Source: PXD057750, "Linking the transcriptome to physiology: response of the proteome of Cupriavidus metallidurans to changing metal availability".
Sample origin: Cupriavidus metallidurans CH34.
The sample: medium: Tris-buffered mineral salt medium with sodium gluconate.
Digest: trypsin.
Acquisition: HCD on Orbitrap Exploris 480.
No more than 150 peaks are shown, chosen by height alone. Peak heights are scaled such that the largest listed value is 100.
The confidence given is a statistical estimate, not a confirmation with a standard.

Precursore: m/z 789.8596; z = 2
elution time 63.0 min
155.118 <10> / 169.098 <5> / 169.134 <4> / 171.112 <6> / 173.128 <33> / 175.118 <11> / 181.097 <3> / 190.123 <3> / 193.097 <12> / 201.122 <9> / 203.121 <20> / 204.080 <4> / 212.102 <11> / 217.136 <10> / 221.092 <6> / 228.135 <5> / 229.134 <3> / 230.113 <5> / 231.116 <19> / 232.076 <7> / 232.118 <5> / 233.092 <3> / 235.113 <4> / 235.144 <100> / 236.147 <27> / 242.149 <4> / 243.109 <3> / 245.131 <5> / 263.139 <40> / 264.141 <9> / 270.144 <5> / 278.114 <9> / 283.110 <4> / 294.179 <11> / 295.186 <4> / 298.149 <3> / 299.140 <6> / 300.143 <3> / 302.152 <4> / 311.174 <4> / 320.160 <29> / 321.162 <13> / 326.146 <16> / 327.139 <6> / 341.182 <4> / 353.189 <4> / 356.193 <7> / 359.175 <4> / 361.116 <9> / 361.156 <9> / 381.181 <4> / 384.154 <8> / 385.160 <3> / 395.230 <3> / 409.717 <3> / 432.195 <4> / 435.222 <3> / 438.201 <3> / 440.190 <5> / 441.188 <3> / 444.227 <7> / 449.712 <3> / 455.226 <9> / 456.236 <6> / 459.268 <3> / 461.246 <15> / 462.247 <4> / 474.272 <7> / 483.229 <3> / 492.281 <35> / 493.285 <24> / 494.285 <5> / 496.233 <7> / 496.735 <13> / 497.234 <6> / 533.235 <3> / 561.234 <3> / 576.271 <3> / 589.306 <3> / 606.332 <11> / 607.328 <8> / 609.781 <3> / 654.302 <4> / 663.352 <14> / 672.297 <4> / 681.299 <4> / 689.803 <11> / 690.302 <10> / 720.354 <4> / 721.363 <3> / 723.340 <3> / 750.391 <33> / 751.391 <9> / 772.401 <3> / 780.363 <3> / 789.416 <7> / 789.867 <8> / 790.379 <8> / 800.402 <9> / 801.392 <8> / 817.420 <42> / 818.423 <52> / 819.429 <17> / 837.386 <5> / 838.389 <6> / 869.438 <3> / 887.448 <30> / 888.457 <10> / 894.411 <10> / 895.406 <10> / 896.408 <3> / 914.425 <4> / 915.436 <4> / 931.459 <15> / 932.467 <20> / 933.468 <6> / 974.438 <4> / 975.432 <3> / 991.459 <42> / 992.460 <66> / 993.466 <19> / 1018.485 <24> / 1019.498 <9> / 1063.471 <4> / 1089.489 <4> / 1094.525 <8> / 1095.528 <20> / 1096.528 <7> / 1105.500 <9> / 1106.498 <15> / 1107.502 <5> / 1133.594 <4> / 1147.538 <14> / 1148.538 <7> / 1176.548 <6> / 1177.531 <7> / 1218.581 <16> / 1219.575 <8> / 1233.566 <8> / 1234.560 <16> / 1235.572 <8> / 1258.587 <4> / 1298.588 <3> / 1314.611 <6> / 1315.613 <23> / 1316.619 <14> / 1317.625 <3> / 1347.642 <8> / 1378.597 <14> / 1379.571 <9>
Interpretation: SIC[+57.0215]AEMHSGFGNLR
Est. probability: 99%
Modified residues: carbamidomethylation on C3
Theoretical neutral mass: 1577.7079 Da
Precursor mass error: -2.0 ppm
Explained intensity: 20%
Backbone bonds with an ion: 10 of 13
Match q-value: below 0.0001
Source protein: Glutathione S-transferase (gst, Q1LS12)
Location: 95-108
Protein's organism: Cupriavidus metallidurans
Order not shown by the fragments: S1-I2, G11-L13
Fragment assignments: a2 = 173.128, y1 = 175.118, b2 = 201.122, int(C[+57.0215]AE) = 361.116, b3 = 361.156, b4 = 432.195, y8-H2O 2+ = 435.222, y8 2+ = 444.227, y4 = 459.268, a5 = 533.235, b5 = 561.234, y5-NH3 = 589.306, y5 = 606.332, y11 2+ = 609.781, y6 = 663.352, y12-NH3 2+ = 681.299, y12 2+ = 689.803, y12 2+ isotope = 690.302, y7 = 750.391, y7 isotope = 751.391, y8-H2O = 869.438, y8 = 887.448, y8 isotope = 888.457, y9 = 1018.485, y10 = 1147.538, y10 isotope = 1148.538, y11 = 1218.581, y11 isotope = 1219.575, y12 = 1378.597
Likely co-fragmented peptide: VMIGANPGGGFDQTGR [z=2] - b2 = 231.116, y4 = 461.246, y5 = 576.271, y6 = 723.340, y7 = 780.363, y8 = 837.386, y9 = 894.411, y10 = 991.459, y11 = 1105.500, y13 = 1233.566